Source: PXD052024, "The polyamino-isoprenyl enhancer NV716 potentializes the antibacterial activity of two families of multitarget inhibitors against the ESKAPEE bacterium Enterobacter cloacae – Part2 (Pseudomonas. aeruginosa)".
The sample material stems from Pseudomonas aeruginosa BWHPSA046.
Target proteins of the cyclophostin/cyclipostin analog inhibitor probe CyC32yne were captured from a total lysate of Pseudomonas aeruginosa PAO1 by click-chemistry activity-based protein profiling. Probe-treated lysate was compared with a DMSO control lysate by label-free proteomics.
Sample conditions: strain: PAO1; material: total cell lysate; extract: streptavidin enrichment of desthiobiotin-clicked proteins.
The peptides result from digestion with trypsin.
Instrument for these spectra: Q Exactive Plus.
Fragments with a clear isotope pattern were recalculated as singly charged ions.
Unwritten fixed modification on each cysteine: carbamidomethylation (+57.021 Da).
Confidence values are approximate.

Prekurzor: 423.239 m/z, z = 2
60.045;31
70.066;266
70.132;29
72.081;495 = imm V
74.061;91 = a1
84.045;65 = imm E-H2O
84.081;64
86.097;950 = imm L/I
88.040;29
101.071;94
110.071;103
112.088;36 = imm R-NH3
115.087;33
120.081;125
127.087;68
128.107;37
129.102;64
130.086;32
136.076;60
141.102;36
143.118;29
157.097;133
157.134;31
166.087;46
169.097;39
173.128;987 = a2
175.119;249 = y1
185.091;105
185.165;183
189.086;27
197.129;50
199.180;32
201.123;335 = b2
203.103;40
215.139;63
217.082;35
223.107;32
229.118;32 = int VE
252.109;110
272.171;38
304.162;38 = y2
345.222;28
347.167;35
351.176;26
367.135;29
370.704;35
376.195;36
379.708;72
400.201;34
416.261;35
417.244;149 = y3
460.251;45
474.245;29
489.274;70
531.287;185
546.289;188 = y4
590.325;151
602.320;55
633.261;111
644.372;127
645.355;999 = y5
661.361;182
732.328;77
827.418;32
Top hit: TVVELER [75%]; or SIDLLER [20%]
Measured neutral mass: 844.463 Da